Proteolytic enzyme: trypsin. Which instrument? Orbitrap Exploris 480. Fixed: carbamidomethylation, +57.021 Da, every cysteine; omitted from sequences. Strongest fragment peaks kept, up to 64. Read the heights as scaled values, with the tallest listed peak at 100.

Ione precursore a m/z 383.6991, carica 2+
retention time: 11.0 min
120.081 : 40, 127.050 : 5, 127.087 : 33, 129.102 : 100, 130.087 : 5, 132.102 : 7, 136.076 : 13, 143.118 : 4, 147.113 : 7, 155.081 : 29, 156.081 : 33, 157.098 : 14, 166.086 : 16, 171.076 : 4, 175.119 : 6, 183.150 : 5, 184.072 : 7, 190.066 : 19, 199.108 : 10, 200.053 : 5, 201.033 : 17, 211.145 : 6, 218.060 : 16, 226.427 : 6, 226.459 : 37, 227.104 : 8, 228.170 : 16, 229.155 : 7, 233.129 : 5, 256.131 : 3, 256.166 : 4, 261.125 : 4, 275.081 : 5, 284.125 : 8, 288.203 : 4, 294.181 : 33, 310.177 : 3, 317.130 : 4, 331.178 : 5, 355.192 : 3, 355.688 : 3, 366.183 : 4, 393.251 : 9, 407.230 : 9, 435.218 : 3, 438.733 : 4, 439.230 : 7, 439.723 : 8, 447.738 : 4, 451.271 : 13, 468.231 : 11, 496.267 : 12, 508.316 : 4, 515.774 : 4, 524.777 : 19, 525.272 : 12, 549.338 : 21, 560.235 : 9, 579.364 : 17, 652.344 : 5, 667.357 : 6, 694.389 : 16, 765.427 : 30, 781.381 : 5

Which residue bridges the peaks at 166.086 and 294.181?
Gap of 128.095 observed, consistent with residue mass 128.095 for lysine (K).

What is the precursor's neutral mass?
Computed: 765.384 Da. Method: (m/z − 1.00728) × 2.

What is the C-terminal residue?
Phenylalanine, written F.

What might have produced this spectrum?
GCGVVKF - secure

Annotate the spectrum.
120.081 imm F, 166.086 y1, 190.066 a2, 218.060 b2, 256.166 int(GVV), 275.081 b3, 294.181 y2, 317.130 int(CGV), 355.192 y6++, 393.251 y3, 549.338 y5

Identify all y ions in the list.
y1, y2, y3, y5 and y6.